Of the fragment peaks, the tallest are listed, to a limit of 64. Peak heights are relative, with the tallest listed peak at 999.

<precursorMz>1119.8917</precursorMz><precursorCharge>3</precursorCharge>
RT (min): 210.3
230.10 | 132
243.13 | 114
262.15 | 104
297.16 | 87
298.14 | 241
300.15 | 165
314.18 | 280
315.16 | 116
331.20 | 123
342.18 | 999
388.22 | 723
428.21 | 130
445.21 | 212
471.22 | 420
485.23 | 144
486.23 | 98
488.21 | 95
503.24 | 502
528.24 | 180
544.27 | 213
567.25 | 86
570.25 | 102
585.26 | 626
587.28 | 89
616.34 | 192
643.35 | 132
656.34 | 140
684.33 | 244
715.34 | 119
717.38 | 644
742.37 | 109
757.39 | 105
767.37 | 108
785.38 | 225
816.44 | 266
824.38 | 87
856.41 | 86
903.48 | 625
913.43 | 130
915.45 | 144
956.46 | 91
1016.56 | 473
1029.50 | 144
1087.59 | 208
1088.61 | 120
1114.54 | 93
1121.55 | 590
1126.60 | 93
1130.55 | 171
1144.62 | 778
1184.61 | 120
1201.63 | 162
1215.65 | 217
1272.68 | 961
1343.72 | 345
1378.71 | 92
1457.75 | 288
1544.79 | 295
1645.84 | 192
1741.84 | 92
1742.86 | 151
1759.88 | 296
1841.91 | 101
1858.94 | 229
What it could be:
1. [Carbamyl]-GAGLEGGVTGNPAEFVVNTSNAGAGALSVTIDGPSK - 0.99
Modifications: carbamylation on the N-terminus; Calculated mass: 3356.6484 Da; Mass error: +1.4 ppm; Protein match: Filamin-A (FLNA, P21333); Protein's organism: Homo sapiens; Precursor neutral mass: 3356.653 Da; Residues the ladder does not order: G1-L4, G10-V16, T30-I31, P34-K36
Assignments:
  342.18 b4
  1272.68 y14
  1144.62 y12
  388.22 y4
  717.38 y7
  585.26 b7
  903.48 y9
  503.24 y5
  1016.56 y10
  471.22 b5
  1343.72 y15
  1759.88 y19
  1544.79 y17
  1457.75 y16
  314.18 a4
  816.44 y8
  684.33 b8
  298.14 internal-PAE
  1858.94 y20
  785.38 b9
  1215.65 y13
  544.27 internal-PAEFV
  445.21 internal-PAEF
  1087.59 y11
  1645.84 y18
  528.24 b6
  300.15 y6-NH3 2+
  1742.86 y19-NH3
  485.23 y5-H2O
  643.35 internal-PAEFVV
  331.20 y3
  243.13 internal-LE
  767.37 b9-H2O
  1841.91 y20-NH3
  1126.60 y12-H2O
  567.25 b7-H2O

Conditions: Organism: Homo sapiens. Sample details: material: saphenous vein tissue; clinical group: varicose vein; extract: 4 M guanidine hydrochloride extract. Fragmented by HCD.